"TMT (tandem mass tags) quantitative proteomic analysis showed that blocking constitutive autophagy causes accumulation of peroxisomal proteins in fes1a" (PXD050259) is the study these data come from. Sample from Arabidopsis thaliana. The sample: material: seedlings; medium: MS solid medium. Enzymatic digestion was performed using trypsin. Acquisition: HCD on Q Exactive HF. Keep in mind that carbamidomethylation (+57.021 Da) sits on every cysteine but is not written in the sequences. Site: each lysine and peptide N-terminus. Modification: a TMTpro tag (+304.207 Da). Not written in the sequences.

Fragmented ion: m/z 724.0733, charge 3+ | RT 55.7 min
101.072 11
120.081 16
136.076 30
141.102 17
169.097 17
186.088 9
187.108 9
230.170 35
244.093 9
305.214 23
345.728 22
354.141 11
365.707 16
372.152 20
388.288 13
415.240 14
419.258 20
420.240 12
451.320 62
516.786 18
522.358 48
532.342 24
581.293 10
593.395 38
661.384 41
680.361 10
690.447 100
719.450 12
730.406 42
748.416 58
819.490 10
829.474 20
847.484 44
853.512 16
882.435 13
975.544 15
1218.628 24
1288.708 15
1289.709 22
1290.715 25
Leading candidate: NIESVQGADVYPAAK
Estimated probability: 99%
Elemental formula: C84[13C]14H158N20[15N]4O30; Precursor mass error: +2.5 ppm; Cleavages seen: 12 of 14; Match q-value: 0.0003; Measured neutral mass: 2169.198 Da
Assignments:
101.072 11 immonium Q
120.081 16 none
136.076 30 immonium Y
141.102 17 internal PA-28
169.097 17 internal PA
186.088 9 internal QG
187.108 9 internal SV
230.170 35 none
244.093 9 internal GAD
305.214 23 intact tag
345.728 22 y4(2+)
354.141 11 none
365.707 16 none
372.152 20 internal QGAD
388.288 13 none
415.240 14 none
419.258 20 b1
420.240 12 none
451.320 62 y1
516.786 18 none
522.358 48 y2
532.342 24 b2
581.293 10 none
593.395 38 y3
661.384 41 b3
680.361 10 none
690.447 100 y4
719.450 12 none
730.406 42 b4-18
748.416 58 b4
819.490 10 a5
829.474 20 b5-18
847.484 44 b5
853.512 16 y5
882.435 13 none
975.544 15 b6
1218.628 24 b9
1288.708 15 none
1289.709 22 none
1290.715 25 none